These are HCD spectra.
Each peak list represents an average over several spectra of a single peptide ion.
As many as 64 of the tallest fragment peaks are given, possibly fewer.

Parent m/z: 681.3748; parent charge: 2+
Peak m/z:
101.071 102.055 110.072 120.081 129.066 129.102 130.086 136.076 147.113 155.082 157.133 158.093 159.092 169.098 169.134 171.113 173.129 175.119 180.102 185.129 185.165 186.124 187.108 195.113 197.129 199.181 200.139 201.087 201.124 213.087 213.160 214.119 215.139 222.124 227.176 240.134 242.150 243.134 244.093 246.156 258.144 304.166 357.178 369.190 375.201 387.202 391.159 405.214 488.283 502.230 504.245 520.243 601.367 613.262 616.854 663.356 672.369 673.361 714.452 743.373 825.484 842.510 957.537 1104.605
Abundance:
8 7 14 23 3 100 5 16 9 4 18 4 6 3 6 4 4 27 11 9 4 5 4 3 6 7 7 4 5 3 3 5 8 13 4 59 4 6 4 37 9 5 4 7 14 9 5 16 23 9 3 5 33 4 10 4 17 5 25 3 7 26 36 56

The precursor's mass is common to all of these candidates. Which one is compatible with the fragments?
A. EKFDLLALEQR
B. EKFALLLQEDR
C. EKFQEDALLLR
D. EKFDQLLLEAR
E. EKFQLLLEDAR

Pick D, EKFDQLLLEAR. Matches (b and y ions) = 8 for A, 7 for B, 6 for C, 13 for D and 7 for E.

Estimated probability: 99%
Peak identities:
m/z 175.119: y1
m/z 246.156: y2
m/z 375.201: y3
m/z 488.283: y4
m/z 601.367: y5
m/z 714.452: y6
m/z 842.510: y7
m/z 957.537: y8
m/z 1104.605: y9
m/z 616.854: y10^2
m/z 258.144: b2
m/z 405.214: b3
m/z 520.243: b4
m/z 158.093: y1-NH3
m/z 825.484: y7-NH3
m/z 240.134: b2-H2O
m/z 387.202: b3-H2O
m/z 502.230: b4-H2O
m/z 743.373: b6-H2O
m/z 102.055: a1
m/z 672.369: prec-H2O^2
m/z 199.181: int. LL-CO
m/z 201.087: int. EA
m/z 215.139: int. LE-CO
m/z 227.176: int. LL
m/z 242.150: int. QL
m/z 243.134: int. LE
m/z 244.093: int. DQ
m/z 357.178: int. DQL
m/z 391.159: int. FDQ
m/z 504.245: int. FDQL
m/z 101.071: Q immonium
m/z 120.081: F immonium